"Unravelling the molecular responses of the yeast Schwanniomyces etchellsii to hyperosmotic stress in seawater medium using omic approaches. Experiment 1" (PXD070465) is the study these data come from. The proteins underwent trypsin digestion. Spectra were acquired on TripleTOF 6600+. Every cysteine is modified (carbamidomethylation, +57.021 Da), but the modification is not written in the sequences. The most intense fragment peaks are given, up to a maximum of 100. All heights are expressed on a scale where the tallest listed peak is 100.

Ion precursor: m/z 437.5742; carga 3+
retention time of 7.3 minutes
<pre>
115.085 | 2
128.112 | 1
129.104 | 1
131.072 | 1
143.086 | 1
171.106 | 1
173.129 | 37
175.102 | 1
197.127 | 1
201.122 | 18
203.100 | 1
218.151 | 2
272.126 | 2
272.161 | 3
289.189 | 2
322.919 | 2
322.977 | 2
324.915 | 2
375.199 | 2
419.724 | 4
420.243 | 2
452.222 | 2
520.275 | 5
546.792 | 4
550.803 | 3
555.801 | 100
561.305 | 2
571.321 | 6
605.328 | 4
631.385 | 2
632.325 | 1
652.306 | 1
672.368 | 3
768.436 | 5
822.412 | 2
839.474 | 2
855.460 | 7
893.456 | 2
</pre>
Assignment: TVAAEAHTAAVAAK (99%)
Modified residues: none; Chemical formula: C56H95N17O19; Monoisotopic mass: 1309.6990 Da; Share of listed intensity explained: 77%; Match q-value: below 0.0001; Residues the ladder does not order: A4-E5, T8-V11, A13-K14
Peak identities:
218.151 y2
289.189 y3
631.385 y7
768.436 y8
839.474 y9
420.243 y9^2
520.275 y11^2
555.801 y12^2
605.328 y13^2
201.122 b2
272.161 b3
129.104 y1-18
546.792 y12-18^2
173.129 a2
272.126 AAE internal